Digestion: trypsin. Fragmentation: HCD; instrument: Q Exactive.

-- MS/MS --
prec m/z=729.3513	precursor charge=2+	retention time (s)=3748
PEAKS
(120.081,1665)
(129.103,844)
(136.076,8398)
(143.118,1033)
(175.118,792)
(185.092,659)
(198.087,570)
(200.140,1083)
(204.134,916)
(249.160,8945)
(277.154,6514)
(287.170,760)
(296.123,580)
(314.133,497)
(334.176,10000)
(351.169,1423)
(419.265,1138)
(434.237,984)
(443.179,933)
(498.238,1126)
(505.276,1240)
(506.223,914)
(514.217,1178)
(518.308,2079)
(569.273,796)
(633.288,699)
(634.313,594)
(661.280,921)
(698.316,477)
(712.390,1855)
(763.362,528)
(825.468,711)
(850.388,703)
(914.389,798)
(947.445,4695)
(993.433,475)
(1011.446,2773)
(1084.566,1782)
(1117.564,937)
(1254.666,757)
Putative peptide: YLGLPSEEAFM(ox)GK
Conf.: firm, 99%
Elemental formula: C66H100N14O21S; Calculated mass: 1456.6908 Da; Precursor error: -1.9 ppm; Share of listed intensity explained: 81%; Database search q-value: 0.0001
Assigned peaks:
204.134: y(2)
351.169: y(3)
498.238: y(4)
569.273: y(5)
698.316: y(6)
914.389: y(8)
1011.446: y(9)
506.223: y(9)++
277.154: b(2)
334.176: b(3)
129.103: y(1)-H2O
287.170: y(3)-CH4SO
434.237: y(4)-CH4SO
505.276: y(5)-CH4SO
763.362: y(7)-CH4SO
850.388: y(8)-CH4SO
947.445: y(9)-CH4SO
993.433: y(9)-H2O
249.160: a(2)
185.092: int. PS
296.123: int. PSE-H2O
314.133: int. PSE
443.179: int. PSEE
514.217: int. PSEEA
661.280: int. PSEEAF
120.081: Imm-F
136.076: Imm-Y